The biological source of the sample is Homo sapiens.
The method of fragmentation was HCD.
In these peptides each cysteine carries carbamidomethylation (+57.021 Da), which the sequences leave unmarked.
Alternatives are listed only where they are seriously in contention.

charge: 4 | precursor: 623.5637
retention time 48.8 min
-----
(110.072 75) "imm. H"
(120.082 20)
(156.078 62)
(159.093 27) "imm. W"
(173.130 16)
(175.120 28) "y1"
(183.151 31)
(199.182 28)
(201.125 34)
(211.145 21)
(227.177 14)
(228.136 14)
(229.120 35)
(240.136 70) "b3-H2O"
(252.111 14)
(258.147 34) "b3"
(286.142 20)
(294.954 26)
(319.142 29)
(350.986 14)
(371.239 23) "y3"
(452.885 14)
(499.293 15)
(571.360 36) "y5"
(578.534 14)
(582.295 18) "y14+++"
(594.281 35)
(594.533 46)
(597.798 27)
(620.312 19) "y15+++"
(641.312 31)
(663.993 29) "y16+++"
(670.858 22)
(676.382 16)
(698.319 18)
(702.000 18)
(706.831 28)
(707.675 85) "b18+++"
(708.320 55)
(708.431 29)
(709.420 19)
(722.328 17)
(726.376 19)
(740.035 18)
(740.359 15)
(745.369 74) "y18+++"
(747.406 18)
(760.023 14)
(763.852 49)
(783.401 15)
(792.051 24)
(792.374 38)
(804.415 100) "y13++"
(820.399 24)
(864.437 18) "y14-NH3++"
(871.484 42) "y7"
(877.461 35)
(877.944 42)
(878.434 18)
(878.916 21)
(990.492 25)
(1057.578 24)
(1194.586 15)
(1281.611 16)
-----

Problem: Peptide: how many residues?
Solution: It contains 21 residues.

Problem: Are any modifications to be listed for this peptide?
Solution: The answer is no.

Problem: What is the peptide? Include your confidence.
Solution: GSLLMMNHPTNTHWYHSLPVR
Confidence in the match: near certain, 99%

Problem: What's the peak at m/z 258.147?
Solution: The ion observed at m/z 258.147 is b3. It represents the first 3 residues (GSL), charge 1+.

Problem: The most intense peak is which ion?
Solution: The signal at m/z 804.415 corresponds to y13++, namely the last 13 residues (PTNTHWYHSLPVR), charge 2+.